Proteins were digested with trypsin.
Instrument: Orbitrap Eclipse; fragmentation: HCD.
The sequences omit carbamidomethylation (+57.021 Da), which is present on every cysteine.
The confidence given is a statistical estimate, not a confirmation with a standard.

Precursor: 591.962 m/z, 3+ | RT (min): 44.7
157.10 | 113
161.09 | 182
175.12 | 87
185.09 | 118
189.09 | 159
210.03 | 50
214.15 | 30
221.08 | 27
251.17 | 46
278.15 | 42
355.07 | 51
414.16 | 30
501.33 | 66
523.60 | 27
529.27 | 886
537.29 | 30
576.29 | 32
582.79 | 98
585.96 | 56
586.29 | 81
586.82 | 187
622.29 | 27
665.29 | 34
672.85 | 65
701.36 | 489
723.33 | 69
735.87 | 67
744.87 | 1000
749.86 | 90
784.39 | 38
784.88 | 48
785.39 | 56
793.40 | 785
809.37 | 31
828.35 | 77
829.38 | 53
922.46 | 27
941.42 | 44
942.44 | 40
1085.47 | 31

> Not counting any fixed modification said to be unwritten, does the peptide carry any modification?
No modifications to list.

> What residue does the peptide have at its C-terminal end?
The residue is arginine (R).

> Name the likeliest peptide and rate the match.
STPSGGDVQVTEDAVRR
Estimated probability: 99%
Not ruled out: none

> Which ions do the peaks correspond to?
ion	m/z
internal-PS-CO	157.10
a2	161.09
y1	175.12
internal-PS	185.09
b2	189.09
y4 2+	251.17
internal-PSGGD	414.16
y4	501.33
y15 3+	529.27
y9 2+	537.29
precursor-H2O 3+	585.96
precursor-NH3 3+	586.29
y10 2+	586.82
y12 2+	672.85
y13 2+	701.36
y14-H2O 2+	735.87
y14 2+	744.87
y15-H2O 2+	784.39
y15-NH3 2+	784.88
y15-NH3 2+ isotope	785.39
y15 2+	793.40